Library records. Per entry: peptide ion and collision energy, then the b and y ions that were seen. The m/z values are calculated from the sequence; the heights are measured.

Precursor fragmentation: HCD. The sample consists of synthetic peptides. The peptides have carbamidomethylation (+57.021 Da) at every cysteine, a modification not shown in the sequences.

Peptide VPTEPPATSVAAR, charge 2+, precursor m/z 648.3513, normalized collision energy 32
mz=175.119 h=2 annotation=y(1)
mz=197.128 h=12 annotation=b(2)
mz=246.156 h=1 annotation=y(2)
mz=298.176 h=8 annotation=b(3)
mz=317.193 h=2 annotation=y(3)
mz=386.719 h=12 annotation=y(8)++
mz=416.262 h=1 annotation=y(4)
mz=427.219 h=20 annotation=b(4)
mz=435.246 h=100 annotation=y(9)++
mz=499.767 h=1 annotation=y(10)++
mz=503.294 h=3 annotation=y(5)
mz=524.271 h=1 annotation=b(5)
mz=550.291 h=1 annotation=y(11)++
mz=598.817 h=19 annotation=y(12)++
mz=604.341 h=4 annotation=y(6)
mz=621.324 h=1 annotation=b(6)
mz=675.378 h=3 annotation=y(7)
mz=692.361 h=1 annotation=b(7)
mz=772.431 h=21 annotation=y(8)
mz=793.409 h=1 annotation=b(8)
mz=869.484 h=77 annotation=y(9)
mz=880.441 h=1 annotation=b(9)
mz=979.509 h=1 annotation=b(10)
mz=998.527 h=8 annotation=y(10)
mz=1099.574 h=14 annotation=y(11)
mz=1196.627 h=2 annotation=y(12)

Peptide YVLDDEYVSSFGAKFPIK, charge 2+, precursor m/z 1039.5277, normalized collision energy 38
mz=147.113 h=40 annotation=y(1)
mz=260.197 h=18 annotation=y(2)
mz=263.139 h=100 annotation=b(2)
mz=357.250 h=65 annotation=y(3)
mz=491.250 h=14 annotation=b(4)
mz=504.318 h=43 annotation=y(4)
mz=632.413 h=11 annotation=y(5)
mz=735.320 h=10 annotation=b(6)
mz=760.472 h=14 annotation=y(7)
mz=994.572 h=15 annotation=y(9)
mz=1081.604 h=30 annotation=y(10)
mz=1180.672 h=25 annotation=y(11)
mz=1343.736 h=10 annotation=y(12)

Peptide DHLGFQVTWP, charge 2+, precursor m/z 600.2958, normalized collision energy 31
mz=116.071 h=100 annotation=y(1)
mz=253.093 h=24 annotation=b(2)
mz=302.150 h=26 annotation=y(2)
mz=349.666 h=7 annotation=b(6)++
mz=366.177 h=19 annotation=b(3)
mz=399.201 h=4 annotation=b(7)++
mz=423.199 h=12 annotation=b(4)
mz=449.725 h=10 annotation=b(8)++
mz=570.267 h=18 annotation=b(5)
mz=698.326 h=37 annotation=b(6)
mz=797.394 h=29 annotation=b(7)
mz=898.442 h=35 annotation=b(8)
mz=1084.521 h=11 annotation=b(9)

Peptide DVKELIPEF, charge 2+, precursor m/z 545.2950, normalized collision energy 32
mz=166.086 h=44 annotation=y(1)
mz=215.103 h=3 annotation=b(2)
mz=295.129 h=9 annotation=y(2)
mz=343.198 h=6 annotation=b(3)
mz=349.708 h=1 annotation=b(6)++
mz=392.182 h=100 annotation=y(3)
mz=398.234 h=1 annotation=b(7)++
mz=472.240 h=19 annotation=b(4)
mz=505.266 h=5 annotation=y(4)
mz=585.324 h=43 annotation=b(5)
mz=698.408 h=46 annotation=b(6)
mz=795.461 h=1 annotation=b(7)
mz=875.487 h=3 annotation=y(7)
mz=924.504 h=5 annotation=b(8)

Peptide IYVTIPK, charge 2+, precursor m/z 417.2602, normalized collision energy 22
mz=147.113 h=1 annotation=y(1)
mz=244.166 h=33 annotation=y(2)
mz=277.155 h=36 annotation=b(2)
mz=279.186 h=1 annotation=y(5)++
mz=357.250 h=4 annotation=y(3)
mz=360.718 h=3 annotation=y(6)++
mz=376.223 h=2 annotation=b(3)
mz=458.297 h=16 annotation=y(4)
mz=477.271 h=2 annotation=b(4)
mz=557.366 h=100 annotation=y(5)
mz=590.355 h=1 annotation=b(5)
mz=720.429 h=56 annotation=y(6)

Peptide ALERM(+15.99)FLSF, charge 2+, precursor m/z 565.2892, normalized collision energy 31
mz=166.086 h=100 annotation=y(1)
mz=185.128 h=17 annotation=b(2)
mz=253.118 h=97 annotation=y(2)
mz=309.157 h=6 annotation=b(5)++
mz=382.692 h=11 annotation=b(6)++
mz=470.272 h=7 annotation=b(4)
mz=617.308 h=16 annotation=b(5)
mz=764.376 h=82 annotation=b(6)
mz=816.407 h=7 annotation=y(6)
mz=877.460 h=74 annotation=b(7)
mz=945.450 h=14 annotation=y(7)
mz=964.492 h=33 annotation=b(8)